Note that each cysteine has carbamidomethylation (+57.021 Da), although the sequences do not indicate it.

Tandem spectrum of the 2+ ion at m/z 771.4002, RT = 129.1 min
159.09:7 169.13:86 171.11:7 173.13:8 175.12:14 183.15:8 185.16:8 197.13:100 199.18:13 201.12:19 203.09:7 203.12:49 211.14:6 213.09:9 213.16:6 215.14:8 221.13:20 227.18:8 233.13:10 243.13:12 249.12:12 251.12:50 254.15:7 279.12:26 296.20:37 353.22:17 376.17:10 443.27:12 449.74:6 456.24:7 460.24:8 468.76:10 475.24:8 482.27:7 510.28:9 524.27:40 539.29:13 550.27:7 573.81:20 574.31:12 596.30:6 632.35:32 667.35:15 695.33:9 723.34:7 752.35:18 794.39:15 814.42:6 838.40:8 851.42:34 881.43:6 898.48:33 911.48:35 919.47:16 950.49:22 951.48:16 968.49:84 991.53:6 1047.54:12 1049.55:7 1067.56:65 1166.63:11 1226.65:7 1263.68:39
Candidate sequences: {"FMPVVGPFGAGHQVV": 0.99}
Modifications: none | Chemical formula: C73H108N18O17S | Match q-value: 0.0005 | From protein: Bacteriocin (aq_1760, O67639) | Position in protein: 36-50 | Taxon: Aquifex aeolicus | Observed mass: 1540.786 Da | Cleavage: one end was not made by the enzyme | Order not fixed by the main ion series: F1-M2, G9-A10, H12-V15
What each peak is:
159.09 7 n/a
169.13 86 n/a
171.11 7 n/a
173.13 8 n/a
175.12 14 n/a
183.15 8 n/a
185.16 8 n/a
197.13 100 n/a
199.18 13 n/a
201.12 19 n/a
203.09 7 n/a
203.12 49 n/a
211.14 6 n/a
213.09 9 n/a
213.16 6 n/a
215.14 8 n/a
221.13 20 n/a
227.18 8 n/a
233.13 10 n/a
243.13 12 n/a
249.12 12 n/a
251.12 50 a2
254.15 7 internal VGP
279.12 26 b2
296.20 37 internal PVV
353.22 17 internal PVVG
376.17 10 b3
443.27 12 n/a
449.74 6 n/a
456.24 7 y9(2+)
460.24 8 n/a
468.76 10 n/a
475.24 8 b4
482.27 7 y4
510.28 9 n/a
524.27 40 n/a
539.29 13 y5
550.27 7 n/a
573.81 20 n/a
574.31 12 b5
596.30 6 n/a
632.35 32 y13(2+)
667.35 15 y7
695.33 9 n/a
723.34 7 n/a
752.35 18 n/a
794.39 15 n/a
814.42 6 y8
838.40 8 n/a
851.42 34 n/a
881.43 6 n/a
898.48 33 n/a
911.48 35 y9
919.47 16 n/a
950.49 22 n/a
951.48 16 y10-NH3
968.49 84 y10
991.53 6 n/a
1047.54 12 n/a
1049.55 7 n/a
1067.56 65 y11
1166.63 11 y12
1226.65 7 n/a
1263.68 39 y13

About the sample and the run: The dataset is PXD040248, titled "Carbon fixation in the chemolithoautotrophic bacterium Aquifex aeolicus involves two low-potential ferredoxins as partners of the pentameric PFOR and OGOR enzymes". Origin (species): Aquifex aeolicus. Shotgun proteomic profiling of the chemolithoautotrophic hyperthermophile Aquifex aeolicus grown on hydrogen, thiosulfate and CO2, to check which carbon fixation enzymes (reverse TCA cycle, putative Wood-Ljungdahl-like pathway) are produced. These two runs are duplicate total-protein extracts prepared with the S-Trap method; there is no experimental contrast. Experimental condition: strain: VF5; material: cells; medium: SME mineral medium with thiosulfate under H2/CO2; time: late exponential phase; extract: total protein extract (5% SDS), S-Trap digestion. Enzyme used for proteolysis: trypsin. Instrument: Q Exactive; fragmentation: HCD.